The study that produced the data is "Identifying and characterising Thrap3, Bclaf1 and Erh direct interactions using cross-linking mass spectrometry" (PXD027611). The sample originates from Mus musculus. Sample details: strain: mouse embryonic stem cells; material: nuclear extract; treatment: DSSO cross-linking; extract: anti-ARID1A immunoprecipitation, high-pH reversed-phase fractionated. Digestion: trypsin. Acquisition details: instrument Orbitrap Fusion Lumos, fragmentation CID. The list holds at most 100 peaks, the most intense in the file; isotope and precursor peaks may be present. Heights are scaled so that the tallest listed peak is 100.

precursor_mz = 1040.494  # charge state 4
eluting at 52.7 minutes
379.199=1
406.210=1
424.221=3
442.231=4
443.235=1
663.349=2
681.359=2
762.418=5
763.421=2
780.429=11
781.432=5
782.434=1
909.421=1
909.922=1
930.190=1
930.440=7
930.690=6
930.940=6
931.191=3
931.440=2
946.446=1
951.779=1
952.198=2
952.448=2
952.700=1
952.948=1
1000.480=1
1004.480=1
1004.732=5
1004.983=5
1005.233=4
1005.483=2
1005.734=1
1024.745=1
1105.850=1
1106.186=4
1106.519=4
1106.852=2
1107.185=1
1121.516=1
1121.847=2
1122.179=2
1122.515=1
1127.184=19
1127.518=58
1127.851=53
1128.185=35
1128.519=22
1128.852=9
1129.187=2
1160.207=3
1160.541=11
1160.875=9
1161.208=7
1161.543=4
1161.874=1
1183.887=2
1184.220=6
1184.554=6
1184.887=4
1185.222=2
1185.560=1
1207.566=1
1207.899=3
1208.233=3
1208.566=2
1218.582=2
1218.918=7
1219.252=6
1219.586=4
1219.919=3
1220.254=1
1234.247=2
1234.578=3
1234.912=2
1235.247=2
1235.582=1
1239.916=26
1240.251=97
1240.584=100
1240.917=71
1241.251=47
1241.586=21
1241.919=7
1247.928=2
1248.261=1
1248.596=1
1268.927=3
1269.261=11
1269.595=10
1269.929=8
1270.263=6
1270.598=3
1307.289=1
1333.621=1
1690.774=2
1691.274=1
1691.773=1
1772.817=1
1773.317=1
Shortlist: {"SGPLSPAAVPGNQM[+15.9949]PPRPPSGQSDSIM[+15.9949]HPSMNQSSIAQDR": "55%"}
Observed mass: 4157.947 Da
Peak labels: 1333.621 = y12 | 909.421 = y16^2 | 1127.184 = y31^3 | 1160.207 = y32^3 | 1183.887 = y33^3 | 1207.566 = y34^3 | 1239.916 = y35^3 | 1268.927 = y36^3 | 1004.480 = y38^4 | 442.231 = b5 | 681.359 = b8 | 780.429 = b9 | 1247.928 = b37^3 | 1000.480 = y9-18 | 424.221 = b5-18 | 663.349 = b8-18 | 762.418 = b9-18 | 443.235 = b5 isotope | 763.421 = b9-18 isotope | 781.432 = b9 isotope | 782.434 = b9 2nd isotope | 909.922 = y16^2 isotope | 1004.732 = y38^4 isotope | 1004.983 = y38^4 2nd isotope | 1005.233 = y38^4 3rd isotope | 1127.518 = y31^3 isotope | 1127.851 = y31^3 2nd isotope | 1128.185 = y31^3 3rd isotope | 1160.541 = y32^3 isotope | 1160.875 = y32^3 2nd isotope | 1161.208 = y32^3 3rd isotope | 1184.220 = y33^3 isotope | 1184.554 = y33^3 2nd isotope | 1184.887 = y33^3 3rd isotope | 1207.899 = y34^3 isotope | 1208.233 = y34^3 2nd isotope | 1208.566 = y34^3 3rd isotope | 1240.251 = y35^3 isotope | 1240.584 = y35^3 2nd isotope | 1240.917 = y35^3 3rd isotope | 1248.261 = b37^3 isotope | 1248.596 = b37^3 2nd isotope | 1269.261 = y36^3 isotope | 1269.595 = y36^3 2nd isotope | 1269.929 = y36^3 3rd isotope